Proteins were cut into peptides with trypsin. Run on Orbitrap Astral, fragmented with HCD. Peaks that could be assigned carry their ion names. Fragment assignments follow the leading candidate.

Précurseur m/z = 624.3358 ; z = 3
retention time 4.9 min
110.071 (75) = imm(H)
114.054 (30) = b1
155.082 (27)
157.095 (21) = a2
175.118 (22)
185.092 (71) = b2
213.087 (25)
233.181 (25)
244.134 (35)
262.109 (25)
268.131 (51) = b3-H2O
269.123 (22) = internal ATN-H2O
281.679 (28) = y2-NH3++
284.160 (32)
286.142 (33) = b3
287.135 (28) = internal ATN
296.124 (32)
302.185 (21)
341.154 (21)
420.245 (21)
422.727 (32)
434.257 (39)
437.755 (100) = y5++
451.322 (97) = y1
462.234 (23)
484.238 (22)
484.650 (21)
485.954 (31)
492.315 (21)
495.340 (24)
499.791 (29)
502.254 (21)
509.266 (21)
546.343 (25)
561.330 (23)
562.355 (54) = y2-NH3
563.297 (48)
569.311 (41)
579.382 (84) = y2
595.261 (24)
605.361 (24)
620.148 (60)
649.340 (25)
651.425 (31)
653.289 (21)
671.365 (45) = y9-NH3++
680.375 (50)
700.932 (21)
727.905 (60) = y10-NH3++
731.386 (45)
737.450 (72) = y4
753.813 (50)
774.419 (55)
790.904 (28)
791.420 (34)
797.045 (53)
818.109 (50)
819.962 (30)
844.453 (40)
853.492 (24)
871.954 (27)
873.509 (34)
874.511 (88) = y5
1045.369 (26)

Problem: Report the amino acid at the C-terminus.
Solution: Lysine (K)

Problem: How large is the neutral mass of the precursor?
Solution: 1869.986 Da, found by subtracting 1.00728 from the m/z and multiplying the difference by 3.

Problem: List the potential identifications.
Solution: (+42.01)-AATNLENQLHSAQK(+304.21) (firm, 99%)